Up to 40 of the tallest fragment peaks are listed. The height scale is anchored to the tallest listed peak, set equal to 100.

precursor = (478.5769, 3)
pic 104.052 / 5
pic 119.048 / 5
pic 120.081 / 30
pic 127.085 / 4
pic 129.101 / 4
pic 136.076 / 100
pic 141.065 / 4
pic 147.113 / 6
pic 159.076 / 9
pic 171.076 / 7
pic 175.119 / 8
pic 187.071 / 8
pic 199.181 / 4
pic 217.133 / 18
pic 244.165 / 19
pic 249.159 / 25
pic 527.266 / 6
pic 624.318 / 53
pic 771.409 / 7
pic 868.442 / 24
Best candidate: YLSTTPFPSQHR
Estimated confidence: probable
PTMs: none
Molecular formula: C65H96N18O19
Calculated mass: 1432.7099 Da
Matched intensity: 71%
Bond coverage: 4 of 11
Protein match: Versican core protein (VCAN, P13611)
Protein positions: 639-650
Protein's organism: Homo sapiens
Neutral mass: 1432.709 Da
Residues whose order the peaks leave open: Y1-T5, P6-F7, S9-H11
Peaks accounted for:
136.08: immonium Y
624.32: y5
120.08: immonium F
249.16: a2
868.44: y7
175.12: y1
527.27: y4

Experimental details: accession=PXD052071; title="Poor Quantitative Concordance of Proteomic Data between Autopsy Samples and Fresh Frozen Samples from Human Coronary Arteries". The biological source of the sample is Homo sapiens. The digestion used trypsin. Peptides were fragmented with HCD and the spectra were recorded on Q Exactive HF.